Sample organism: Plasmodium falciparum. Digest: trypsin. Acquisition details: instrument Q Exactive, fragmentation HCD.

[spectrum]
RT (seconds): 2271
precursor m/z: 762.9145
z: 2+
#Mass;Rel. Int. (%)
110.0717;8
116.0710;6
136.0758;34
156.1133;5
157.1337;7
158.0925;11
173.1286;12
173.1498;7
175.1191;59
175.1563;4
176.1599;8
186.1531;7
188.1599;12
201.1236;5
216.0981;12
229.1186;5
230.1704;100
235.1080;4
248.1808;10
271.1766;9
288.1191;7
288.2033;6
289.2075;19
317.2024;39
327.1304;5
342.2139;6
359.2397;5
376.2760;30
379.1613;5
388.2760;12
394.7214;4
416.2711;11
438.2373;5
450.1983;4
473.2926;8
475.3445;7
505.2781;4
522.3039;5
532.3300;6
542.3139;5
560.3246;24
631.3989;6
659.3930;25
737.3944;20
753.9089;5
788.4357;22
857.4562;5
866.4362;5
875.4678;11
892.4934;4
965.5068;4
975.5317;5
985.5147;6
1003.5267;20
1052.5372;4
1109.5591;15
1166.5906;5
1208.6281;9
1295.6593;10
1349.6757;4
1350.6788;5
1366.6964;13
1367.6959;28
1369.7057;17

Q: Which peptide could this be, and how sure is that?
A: [TMT6plex]-SVGSVESQYAIR
Posterior probability: 0.99
Close rivals: none found

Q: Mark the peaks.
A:
immonium Y: 136.0758
y1-NH3: 158.0925
y1: 175.1191
int VE-CO: 201.1236
int SQ: 216.0981
int VE: 229.1186
cleaved tag: 230.1704
int YA: 235.1080
y2-NH3: 271.1766
y2: 288.2033
a1: 289.2075
b1: 317.2024
y3-NH3: 342.2139
y3: 359.2397
int SQY: 379.1613
a2: 388.2760
b2: 416.2711
int SQYA: 450.1983
b3: 473.2926
y4-NH3: 505.2781
y4: 522.3039
a4: 532.3300
b4-H2O: 542.3139
b4: 560.3246
a5: 631.3989
b5: 659.3930
y6: 737.3944
precursor-H2O(2+): 753.9089
b6: 788.4357
b7-H2O: 857.4562
y7: 866.4362
b7: 875.4678
y8: 965.5068
a8: 975.5317
b8-H2O: 985.5147
b8: 1003.5267
y9: 1052.5372
y10: 1109.5591
b9: 1166.5906
y11: 1208.6281

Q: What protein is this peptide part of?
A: Falcipain-3 (FP3, Q8IIL0), residues 298 to 309.

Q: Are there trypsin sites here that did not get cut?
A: No.

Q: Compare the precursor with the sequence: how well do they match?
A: The m/z should be 762.9146 in theory, so the error is -0.1 ppm.

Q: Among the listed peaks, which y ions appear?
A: y1, y2, y3, y4, y6, y7, y8, y9, y10 and y11.